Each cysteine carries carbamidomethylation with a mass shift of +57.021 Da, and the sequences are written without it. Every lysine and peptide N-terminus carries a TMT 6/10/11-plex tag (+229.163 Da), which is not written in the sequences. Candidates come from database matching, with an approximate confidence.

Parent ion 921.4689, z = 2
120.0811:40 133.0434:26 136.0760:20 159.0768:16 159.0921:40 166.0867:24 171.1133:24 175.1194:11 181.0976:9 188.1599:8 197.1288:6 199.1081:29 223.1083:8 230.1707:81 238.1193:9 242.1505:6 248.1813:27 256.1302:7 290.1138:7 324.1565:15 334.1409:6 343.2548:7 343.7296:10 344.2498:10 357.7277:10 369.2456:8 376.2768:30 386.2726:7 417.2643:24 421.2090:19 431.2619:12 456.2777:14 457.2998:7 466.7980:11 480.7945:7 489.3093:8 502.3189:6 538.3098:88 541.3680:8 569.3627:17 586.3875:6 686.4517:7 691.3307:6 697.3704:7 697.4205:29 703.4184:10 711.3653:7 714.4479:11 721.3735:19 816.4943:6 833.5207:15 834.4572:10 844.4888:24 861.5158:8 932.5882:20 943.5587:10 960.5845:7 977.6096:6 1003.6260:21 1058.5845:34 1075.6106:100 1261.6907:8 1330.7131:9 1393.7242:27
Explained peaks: Imm-F (120.0811), Imm-C(cam) (133.0434), int TG (159.0768), Imm-W (159.0921), y1 (166.0867), int PT-CO (171.1133), int PT-H2O (181.0976), int PT (199.1081), y2 (223.1083), whole tag (230.1707), int PTG-H2O (238.1193), int IQ (242.1505), int PTG (256.1302), y3 (324.1565), b1 (386.2726), y4 (421.2090), b2-NH3 (456.2777), b6²⁺ (480.7945), b7²⁺ (538.3098), b3-NH3 (569.3627), b3 (586.3875), a4 (686.4517), b4-NH3 (697.4205), b9²⁺ (711.3653), b4 (714.4479), a5 (833.5207), b5-NH3 (844.4888), b5 (861.5158), a6 (932.5882), b6-NH3 (943.5587), b6 (960.5845), b7-NH3 (1058.5845), b7 (1075.6106), b8 (1261.6907)
Top hit: RSIQFVDWCPTGF
Certainty: very strong
Elemental formula: C82[13C]4H125N20[15N]O22S
Error: +5.4 ppm
Explained intensity: 69%
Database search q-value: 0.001
Neutral mass: 1840.923 Da
Termini: one end was not made by the enzyme

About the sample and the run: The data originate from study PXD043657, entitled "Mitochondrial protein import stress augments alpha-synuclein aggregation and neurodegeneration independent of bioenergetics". Sample organism: Mus musculus. Conditions of this sample: material: spinal cord, Triton X-100 insoluble fraction; extract: 0.5% Triton X-100 insoluble fraction. Proteins were subjected to digestion with trypsin. Instrument: Orbitrap Fusion Lumos.